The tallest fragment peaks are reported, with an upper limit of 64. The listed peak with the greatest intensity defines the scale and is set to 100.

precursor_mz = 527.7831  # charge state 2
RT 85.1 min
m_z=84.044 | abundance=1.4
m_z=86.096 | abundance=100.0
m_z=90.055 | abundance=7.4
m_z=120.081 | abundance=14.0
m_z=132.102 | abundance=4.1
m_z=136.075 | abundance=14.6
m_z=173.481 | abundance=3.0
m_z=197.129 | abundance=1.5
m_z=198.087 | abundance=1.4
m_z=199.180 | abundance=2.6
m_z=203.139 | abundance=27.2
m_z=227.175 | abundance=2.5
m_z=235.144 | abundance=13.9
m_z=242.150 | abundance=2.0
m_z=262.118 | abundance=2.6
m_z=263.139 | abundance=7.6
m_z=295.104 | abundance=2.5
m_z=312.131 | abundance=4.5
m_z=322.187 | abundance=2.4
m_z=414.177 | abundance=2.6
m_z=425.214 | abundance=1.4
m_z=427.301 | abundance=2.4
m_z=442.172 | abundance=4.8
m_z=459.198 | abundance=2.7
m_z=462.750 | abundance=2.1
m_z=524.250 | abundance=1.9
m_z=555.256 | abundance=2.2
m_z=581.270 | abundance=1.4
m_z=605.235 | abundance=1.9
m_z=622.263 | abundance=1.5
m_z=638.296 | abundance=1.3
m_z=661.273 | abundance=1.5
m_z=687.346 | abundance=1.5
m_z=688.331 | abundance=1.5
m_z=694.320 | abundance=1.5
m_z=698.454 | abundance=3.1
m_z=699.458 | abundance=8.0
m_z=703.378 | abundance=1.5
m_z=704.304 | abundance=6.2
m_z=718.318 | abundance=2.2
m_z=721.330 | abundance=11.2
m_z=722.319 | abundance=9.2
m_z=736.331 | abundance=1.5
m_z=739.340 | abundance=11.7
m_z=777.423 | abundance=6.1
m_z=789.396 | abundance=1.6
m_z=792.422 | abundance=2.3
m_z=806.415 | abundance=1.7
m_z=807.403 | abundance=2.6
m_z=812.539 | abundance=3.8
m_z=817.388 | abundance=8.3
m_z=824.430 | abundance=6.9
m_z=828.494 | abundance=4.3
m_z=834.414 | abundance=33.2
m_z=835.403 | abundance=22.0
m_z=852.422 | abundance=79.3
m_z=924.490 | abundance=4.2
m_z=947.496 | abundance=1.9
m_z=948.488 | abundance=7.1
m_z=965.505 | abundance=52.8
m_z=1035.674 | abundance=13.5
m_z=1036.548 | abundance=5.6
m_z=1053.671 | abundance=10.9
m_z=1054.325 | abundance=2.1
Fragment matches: 90.055 [y(1)], 203.139 [y(2)], 792.422 [y(8)], 263.139 [b(2)], 524.250 [b(4)], 581.270 [b(5)], 638.296 [b(6)], 739.340 [b(7)], 852.422 [b(8)], 965.505 [b(9)], 721.330 [b(7)-18], 722.319 [b(7)-17], 834.414 [b(8)-18], 835.403 [b(8)-17], 947.496 [b(9)-18], 948.488 [b(9)-17], 235.144 [a(2)], 824.430 [a(8)], 199.180 [int. IL-28], 227.175 [int. IL], 262.118 [int. FN], 86.096 [Imm-L/I], 120.081 [Imm-F], 136.075 [Imm-Y]
Best candidate: YVFNGGTILA
Chance of being right: 99%
Other candidates: nothing close
Modifications: none; Theoretical neutral mass: 1053.5495 Da; Error: +2.0 ppm; Protein match: Proteasome subunit beta type-1 (PSMB1, P20618); Position in protein: 33-42; Stretches of unproven order: Y1-V2, F3-N4

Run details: Sample source (organism): Homo sapiens. The sample: run type: fraction series; strain: SK-N-MC expressing HLA-A*02:01; material: cells; health: Ewing sarcoma; treatment: untreated; extract: HLA class I peptides (bb7.2 immunoprecipitation); fraction: 4. Protease treatment was omitted before the peptides were measured. Instrument | Orbitrap Fusion.